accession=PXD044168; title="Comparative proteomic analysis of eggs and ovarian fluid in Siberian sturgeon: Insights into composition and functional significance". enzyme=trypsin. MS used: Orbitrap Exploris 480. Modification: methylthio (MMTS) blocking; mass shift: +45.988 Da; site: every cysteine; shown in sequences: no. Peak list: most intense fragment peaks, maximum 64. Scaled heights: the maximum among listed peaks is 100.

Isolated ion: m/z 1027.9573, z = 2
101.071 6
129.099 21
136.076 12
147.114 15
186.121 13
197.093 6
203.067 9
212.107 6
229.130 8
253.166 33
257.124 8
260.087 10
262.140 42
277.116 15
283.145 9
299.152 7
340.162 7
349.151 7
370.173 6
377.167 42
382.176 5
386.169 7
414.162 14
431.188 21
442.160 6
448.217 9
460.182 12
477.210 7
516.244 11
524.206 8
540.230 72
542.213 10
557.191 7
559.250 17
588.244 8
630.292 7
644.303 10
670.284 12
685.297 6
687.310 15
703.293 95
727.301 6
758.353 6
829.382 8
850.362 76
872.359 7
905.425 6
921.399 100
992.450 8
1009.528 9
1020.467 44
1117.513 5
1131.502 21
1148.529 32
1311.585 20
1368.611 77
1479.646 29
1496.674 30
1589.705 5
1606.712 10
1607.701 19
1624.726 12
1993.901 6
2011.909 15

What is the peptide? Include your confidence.
SDGK(+43.01)QQGYQVAFYYDDK 90%

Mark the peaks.
101.071 [immonium Q] | 136.076 [immonium Y] | 147.114 [y1] | 203.067 [b2] | 229.130 [GK(+43.01) internal] | 257.124 [QQ internal] | 260.087 [b3] | 262.140 [y2] | 349.151 [QGY internal] | 377.167 [y3] | 382.176 [AFY internal] | 414.162 [b4-NH3] | 431.188 [b4] | 442.160 [YYD internal] | 448.217 [GYQV internal] | 477.210 [QQGY internal] | 540.230 [y4] | 557.191 [YYDD internal] | 559.250 [b5] | 670.284 [b6-NH3] | 687.310 [b6] | 703.293 [y5] | 727.301 [b7-NH3] | 758.353 [b13^2] | 850.362 [y6] | 921.399 [y7] | 1020.467 [y8] | 1131.502 [y9-NH3] | 1148.529 [y9] | 1311.585 [y10] | 1368.611 [y11] | 1479.646 [y12-NH3] | 1496.674 [y12] | 1606.712 [y13-H2O] | 1607.701 [y13-NH3] | 1624.726 [y13]

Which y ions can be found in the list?
y1, y2, y3, y4, y5, y6, y7, y8, y9, y10, y11, y12 and y13.

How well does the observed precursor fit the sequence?
Calculation gives m/z 1027.9582, hence an error of -0.8 ppm.

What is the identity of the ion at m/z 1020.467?
At m/z 1020.467: y8, corresponding to the last 8 residues (VAFYYDDK), charge 1+.

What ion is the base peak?
The peak at m/z 921.399 comes from y7, that is, the last 7 residues (AFYYDDK), charge 1+.